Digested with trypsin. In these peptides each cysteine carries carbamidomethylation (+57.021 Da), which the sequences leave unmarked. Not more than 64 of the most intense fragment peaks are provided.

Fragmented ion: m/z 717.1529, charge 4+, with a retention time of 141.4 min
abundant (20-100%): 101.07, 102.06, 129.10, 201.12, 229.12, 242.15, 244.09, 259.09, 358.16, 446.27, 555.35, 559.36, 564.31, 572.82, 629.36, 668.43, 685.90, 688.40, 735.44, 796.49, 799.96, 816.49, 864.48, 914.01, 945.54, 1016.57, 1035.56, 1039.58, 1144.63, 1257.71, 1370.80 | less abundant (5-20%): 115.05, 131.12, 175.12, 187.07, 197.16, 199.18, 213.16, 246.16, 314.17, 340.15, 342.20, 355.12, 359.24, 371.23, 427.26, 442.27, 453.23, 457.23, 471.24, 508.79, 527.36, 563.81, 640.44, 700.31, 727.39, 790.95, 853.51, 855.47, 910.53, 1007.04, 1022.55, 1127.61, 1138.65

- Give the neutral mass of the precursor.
  Applying (m/z − 1.00728) × 4 yields 2864.582 Da.

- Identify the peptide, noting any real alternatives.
  #1 KLEALLQGGEVEEVILQAEKELSLAR: 99%

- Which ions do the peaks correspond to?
  - y1, 175.12
- y2, 246.16
- y3, 359.24
- y4, 446.27
- y5, 559.36
- y6, 688.40
- y7, 816.49
- y8, 945.54
- y9, 1016.57
- y9^2, 508.79
- y10, 1144.63
- y10^2, 572.82
- y11, 1257.71
- y11^2, 629.36
- y12, 1370.80
- y12^2, 685.90
- y13^2, 735.44
- y14^2, 799.96
- y15^2, 864.48
- y16^2, 914.01
- y18^2, 1007.04
- y19^2, 1035.56
- b3, 371.23
- b4, 442.27
- b5, 555.35
- b6, 668.43
- b7, 796.49
- b8, 853.51
- b8^2, 427.26
- b9, 910.53
- b10, 1039.58
- b11, 1138.65
- y10-NH3, 1127.61
- y10-H2O^2, 563.81
- y10-NH3^2, 564.31
- y14-H2O^2, 790.95
- y15-H2O^2, 855.47
- b10-NH3, 1022.55
- a5, 527.36
- a6, 640.44
- internal GG, 115.05
- internal GE, 187.07
- internal LS, 201.12
- internal VI, 213.16
- internal EV, 229.12
- internal LQ, 242.15
- internal GGE, 244.09
- internal EE, 259.09
- internal LEA, 314.17
- internal EVE-H2O, 340.15
- internal EVI, 342.20
- internal EVE, 358.16
- internal VEEV, 457.23
- internal EEVI, 471.24
- imm Q, 101.07
- imm E, 102.06